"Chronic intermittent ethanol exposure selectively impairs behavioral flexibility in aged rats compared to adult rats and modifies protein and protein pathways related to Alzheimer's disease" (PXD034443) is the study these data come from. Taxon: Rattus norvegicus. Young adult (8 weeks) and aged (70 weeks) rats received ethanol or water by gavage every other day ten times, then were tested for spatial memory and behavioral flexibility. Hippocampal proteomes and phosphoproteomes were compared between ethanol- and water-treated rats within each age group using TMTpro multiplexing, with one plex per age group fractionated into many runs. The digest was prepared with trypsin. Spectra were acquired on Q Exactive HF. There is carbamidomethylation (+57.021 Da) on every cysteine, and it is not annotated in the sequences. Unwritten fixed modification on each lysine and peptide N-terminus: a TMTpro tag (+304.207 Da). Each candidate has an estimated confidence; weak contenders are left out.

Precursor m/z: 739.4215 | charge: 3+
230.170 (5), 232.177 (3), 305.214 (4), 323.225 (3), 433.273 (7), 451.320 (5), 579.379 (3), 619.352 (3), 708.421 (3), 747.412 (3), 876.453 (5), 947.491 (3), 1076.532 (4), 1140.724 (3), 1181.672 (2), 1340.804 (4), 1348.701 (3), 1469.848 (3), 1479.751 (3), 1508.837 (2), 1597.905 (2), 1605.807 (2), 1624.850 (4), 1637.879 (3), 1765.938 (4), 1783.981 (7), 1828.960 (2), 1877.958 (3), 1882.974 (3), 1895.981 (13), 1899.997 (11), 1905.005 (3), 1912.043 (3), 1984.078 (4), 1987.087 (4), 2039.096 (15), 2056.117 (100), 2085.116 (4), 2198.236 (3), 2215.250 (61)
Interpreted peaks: {"305.214": "whole tag", "433.273": "b1+", "451.320": "y1+", "579.379": "y2+", "619.352": "b2+", "708.421": "y3+", "747.412": "b3+", "876.453": "b4+", "947.491": "b5+", "1076.532": "b6+", "1140.724": "y4+", "1340.804": "y6+", "1469.848": "y7+", "1508.837": "b7+", "1597.905": "y8+", "1637.879": "b8+", "1765.938": "b9+", "1783.981": "y9+"}
Candidate: QWQEAEKEQK, 0.99
Elemental formula: C80[13C]21H161N19[15N]6O29
Monoisotopic mass: 2215.2419 Da
Precursor mass error: +0.4 ppm
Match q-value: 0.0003
Protein: Calmodulin regulated spectrin-associated protein family, member 3 (Camsap3, A0A8I6AHT4)
Organism: Rattus norvegicus
Neutral mass: 2215.243 Da
Residues the ladder does not order: none